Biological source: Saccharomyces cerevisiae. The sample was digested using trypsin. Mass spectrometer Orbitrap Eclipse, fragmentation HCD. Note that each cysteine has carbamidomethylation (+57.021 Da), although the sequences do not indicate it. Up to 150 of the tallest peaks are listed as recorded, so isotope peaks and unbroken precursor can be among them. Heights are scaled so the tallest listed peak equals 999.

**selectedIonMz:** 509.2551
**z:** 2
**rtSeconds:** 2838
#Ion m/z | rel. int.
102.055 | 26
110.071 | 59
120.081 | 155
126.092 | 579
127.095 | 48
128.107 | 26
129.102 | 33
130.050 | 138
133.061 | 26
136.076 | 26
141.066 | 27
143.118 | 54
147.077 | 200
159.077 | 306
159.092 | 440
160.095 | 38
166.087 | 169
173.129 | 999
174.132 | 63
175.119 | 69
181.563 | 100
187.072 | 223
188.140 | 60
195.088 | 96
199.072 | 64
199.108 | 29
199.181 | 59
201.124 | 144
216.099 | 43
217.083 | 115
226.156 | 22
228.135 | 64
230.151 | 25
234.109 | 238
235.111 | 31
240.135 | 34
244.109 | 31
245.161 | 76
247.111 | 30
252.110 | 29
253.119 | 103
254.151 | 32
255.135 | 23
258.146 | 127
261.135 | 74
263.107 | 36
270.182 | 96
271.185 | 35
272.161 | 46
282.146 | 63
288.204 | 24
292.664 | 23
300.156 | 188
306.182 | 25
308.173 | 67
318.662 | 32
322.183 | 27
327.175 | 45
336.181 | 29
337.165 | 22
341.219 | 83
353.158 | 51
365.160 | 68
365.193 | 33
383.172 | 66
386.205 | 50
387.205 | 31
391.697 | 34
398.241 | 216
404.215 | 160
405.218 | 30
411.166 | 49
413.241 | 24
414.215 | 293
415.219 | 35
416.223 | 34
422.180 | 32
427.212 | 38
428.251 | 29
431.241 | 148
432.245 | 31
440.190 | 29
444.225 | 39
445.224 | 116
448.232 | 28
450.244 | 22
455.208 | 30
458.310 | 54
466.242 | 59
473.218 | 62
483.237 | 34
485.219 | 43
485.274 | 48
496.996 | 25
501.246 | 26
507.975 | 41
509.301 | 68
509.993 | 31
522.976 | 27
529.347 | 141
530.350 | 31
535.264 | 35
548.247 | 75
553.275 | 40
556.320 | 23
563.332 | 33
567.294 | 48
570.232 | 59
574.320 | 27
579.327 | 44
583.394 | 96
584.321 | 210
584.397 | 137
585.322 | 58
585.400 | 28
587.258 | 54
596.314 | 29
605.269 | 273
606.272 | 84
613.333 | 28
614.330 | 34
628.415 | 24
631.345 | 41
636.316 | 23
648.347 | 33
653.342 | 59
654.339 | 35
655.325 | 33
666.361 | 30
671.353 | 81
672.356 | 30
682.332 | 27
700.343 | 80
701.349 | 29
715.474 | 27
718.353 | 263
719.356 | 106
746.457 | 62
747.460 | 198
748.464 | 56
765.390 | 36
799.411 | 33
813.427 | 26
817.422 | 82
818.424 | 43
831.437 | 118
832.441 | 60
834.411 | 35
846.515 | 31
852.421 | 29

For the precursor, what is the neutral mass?
By the relation M = (m/z − 1.00728) × 2, M is 1016.496 Da.

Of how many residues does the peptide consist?
Residues: 10.

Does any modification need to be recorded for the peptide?
None to report.

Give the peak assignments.
y1+ +F (166.087) | y2+ +S (253.119) | y5+ +HGT (548.247) | y6+ +G (605.269) | y7+ +I (718.353) | y8+ +L (831.437) | b2+ +DA (187.072) | b3+ +L (300.156) | b4+ +I (413.241) | b8+ (765.390) | b9+ +S (852.421) | y6-H2O+ (587.258) | y7-H2O+ (700.343) | y8-H2O+ (813.427) | b3-H2O+ (282.146) | b9-H2O+ (834.411) | a2+ (159.077) | a3+ (272.161) | int GHG (252.110) | int IGH (308.173) | int GHGT (353.158) | int IGHG (365.193) | imm H (110.071) | imm F (120.081) | y6+ isotope (606.272) | y7-H2O+ isotope (701.349) | y7+ isotope (719.356) | y8+ isotope (832.441)

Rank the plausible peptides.
DALIGHGTSF
Probability: 99%
Other contenders: none

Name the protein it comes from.
DNA-directed RNA polymerase I subunit RPA135 (RPA135, P22138), residues 1077 to 1086.

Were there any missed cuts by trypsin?
No missed sites.